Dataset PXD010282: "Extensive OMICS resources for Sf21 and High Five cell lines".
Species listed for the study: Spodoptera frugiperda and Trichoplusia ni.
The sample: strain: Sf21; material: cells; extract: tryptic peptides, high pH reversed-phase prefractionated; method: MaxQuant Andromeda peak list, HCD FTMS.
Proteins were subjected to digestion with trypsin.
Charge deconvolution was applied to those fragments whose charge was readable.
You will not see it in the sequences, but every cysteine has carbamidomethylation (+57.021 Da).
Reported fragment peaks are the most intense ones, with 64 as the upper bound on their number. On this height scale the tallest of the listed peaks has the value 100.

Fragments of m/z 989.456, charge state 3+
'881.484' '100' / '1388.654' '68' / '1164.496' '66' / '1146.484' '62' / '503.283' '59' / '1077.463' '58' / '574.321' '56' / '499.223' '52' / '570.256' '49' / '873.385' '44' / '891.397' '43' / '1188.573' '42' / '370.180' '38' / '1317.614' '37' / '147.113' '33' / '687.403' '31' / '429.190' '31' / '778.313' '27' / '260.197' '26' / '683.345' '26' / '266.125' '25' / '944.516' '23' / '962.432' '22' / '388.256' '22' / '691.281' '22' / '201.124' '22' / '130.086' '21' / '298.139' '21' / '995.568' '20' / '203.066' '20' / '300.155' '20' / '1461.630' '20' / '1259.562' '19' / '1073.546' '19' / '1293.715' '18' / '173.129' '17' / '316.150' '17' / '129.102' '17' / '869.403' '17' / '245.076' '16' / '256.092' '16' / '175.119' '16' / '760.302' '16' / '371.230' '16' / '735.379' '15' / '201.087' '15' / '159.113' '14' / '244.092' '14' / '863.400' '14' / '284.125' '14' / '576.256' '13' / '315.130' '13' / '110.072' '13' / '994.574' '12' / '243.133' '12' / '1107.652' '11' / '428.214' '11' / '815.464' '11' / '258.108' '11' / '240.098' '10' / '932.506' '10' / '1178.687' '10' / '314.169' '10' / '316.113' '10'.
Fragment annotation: 110.07 is H immonium, 129.10 is y1-H2O, 130.09 is y1-NH3, 147.11 is y1, 173.13 is internal SI-CO, 201.09 is internal AE, 201.12 is internal SI, 203.07 is internal DS, 240.10 is internal EQ-H2O, 244.09 is internal DQ, 245.08 is internal ED, 258.11 is internal EQ, 260.20 is y2, 266.13 is b3, 298.14 is internal DSI-H2O, 300.16 is internal IAD, 315.13 is internal ADQ, 316.11 is internal AED, 316.15 is internal DSI, 371.23 is y3-NH3, 388.26 is y3, 428.21 is internal QLAD, 429.19 is b4, 503.28 is y4, 574.32 is y5, 576.26 is b5, 687.40 is y6, 691.28 is b6, 760.30 is b7-H2O, 778.31 is b7, 815.46 is y7, 863.40 is a8, 873.39 is b8-H2O, 891.40 is b8, 962.43 is b9, 1073.55 is y9, 1077.46 is b10, 1146.48 is b11-H2O, 1164.50 is b11, 1188.57 is y10, 1259.56 is b12-H2O, 1317.61 is y11, 1388.65 is y12, 1461.63 is b14-H2O
Assignment: AGHYFDSIADSIDSVAEDEEQLADQLK
Match confidence: very strong
Modified residues: none
Chemical formula: C127H192N32O50
Matched intensity: 71%
Bond coverage: 20 of 26
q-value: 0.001
Precursor neutral mass: 2965.346 Da
Residues whose order the peaks leave open: A1-H3, I12-V15